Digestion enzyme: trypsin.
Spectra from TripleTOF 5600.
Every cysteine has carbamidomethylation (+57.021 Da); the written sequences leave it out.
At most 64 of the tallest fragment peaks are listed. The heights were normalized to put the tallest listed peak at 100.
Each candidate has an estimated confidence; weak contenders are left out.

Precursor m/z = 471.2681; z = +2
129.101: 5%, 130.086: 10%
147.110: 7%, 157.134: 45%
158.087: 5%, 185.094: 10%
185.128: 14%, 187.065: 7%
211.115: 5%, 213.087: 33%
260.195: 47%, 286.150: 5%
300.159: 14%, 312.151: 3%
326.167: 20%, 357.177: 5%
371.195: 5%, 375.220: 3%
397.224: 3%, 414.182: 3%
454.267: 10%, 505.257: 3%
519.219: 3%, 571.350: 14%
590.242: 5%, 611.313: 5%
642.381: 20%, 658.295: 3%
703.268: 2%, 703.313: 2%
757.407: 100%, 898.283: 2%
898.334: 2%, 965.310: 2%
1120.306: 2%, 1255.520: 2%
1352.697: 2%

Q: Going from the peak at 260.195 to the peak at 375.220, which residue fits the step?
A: The gap comes to 115.025. The residue that fits is aspartate (D), residue mass 115.027.

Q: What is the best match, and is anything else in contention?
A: AIDAVPDLK
ID confidence: 0.99
Alternatives: -

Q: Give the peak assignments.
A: 129.101 is y1-H2O+, 130.086 is y1-NH3+, 157.134 is a2+, 185.128 is b2+, 213.087 is int(PD), 260.195 is y2+, 300.159 is b3+, 371.195 is b4+, 375.220 is y3+, 454.267 is y4-H2O+, 571.350 is y5+, 642.381 is y6+, 757.407 is y7+

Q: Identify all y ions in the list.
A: y2, y3, y5, y6 and y7.

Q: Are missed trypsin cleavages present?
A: No missed cleavages.

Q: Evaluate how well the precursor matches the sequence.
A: Taking 471.2687 as the calculated m/z, the error equals -1.4 ppm.